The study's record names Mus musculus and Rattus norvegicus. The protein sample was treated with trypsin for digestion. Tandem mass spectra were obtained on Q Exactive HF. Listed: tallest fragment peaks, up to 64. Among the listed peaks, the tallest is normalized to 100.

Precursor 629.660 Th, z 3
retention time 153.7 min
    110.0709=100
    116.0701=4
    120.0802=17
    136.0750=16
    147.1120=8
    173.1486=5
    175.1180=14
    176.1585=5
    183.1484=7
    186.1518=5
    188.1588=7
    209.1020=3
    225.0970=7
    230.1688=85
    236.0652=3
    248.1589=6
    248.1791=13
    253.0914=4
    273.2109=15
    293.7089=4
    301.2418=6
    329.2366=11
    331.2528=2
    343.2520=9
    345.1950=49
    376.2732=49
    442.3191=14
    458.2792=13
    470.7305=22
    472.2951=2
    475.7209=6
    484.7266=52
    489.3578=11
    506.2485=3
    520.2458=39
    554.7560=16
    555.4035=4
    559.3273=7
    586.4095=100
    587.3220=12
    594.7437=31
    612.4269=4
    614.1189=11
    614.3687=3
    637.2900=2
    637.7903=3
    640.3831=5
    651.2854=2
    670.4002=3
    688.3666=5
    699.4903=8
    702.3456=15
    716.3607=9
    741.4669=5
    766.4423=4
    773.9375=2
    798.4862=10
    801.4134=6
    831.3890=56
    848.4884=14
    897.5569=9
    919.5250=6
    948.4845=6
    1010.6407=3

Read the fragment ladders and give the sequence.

Taking the precursor at m/z 629.660 with its charge of 3+, we get a neutral mass of 1885.958 Da.

y ions in order from the C-terminus, measured from water plus a proton (19.018):
y1 376.2732: +357.2554 = K(+229.16)
y2 489.3578: +113.0846 = L/I
y3 586.4095: +97.0517 = P
y4 699.4903: +113.0808 = L/I
y5 848.4884: +148.9981 = C(+45.99)
y6 919.5250: +71.0366 = A
Subtracting the last y ion from MH+: 967.44 = a gap of unknown composition

Reading the b ions from the N-terminus, with a proton (1.007) as the start:
b1 345.1950: +344.1877 = D with the terminal +229.16
b2 458.2792: +113.0842 = L/I
b3 587.3220: +129.0428 = E
b4 716.3607: +129.0387 = E
b5 831.3890: +115.0283 = D

Given the precursor mass, the b ion at 831.3890 and the y ion at 919.5250 break bonds that are 137.06 apart: H

It matches (tmt)-DLEEDHAC(mmts)IPIK(tmt), which is 1885.968 Da by calculation. The steps do not tell L from I, so the letters chosen there are not shown by the ladders.

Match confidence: high, 99%
Annotation: 376.27 is y1, 489.36 is y2, 586.41 is y3, 293.71 is y3^2+, 699.49 is y4, 848.49 is y5, 919.53 is y6, 345.20 is b1, 458.28 is b2, 587.32 is b3, 716.36 is b4, 831.39 is b5, 484.73 is b6^2+, 520.25 is b7^2+, 594.74 is b8^2+, 651.29 is b9^2+, 475.72 is b6-H2O^2+, 559.33 is a3, 688.37 is a4, 209.10 is internal HA, 225.10 is internal DH-CO, 253.09 is internal DH, 110.07 is H immonium, 230.17 is cleaved tag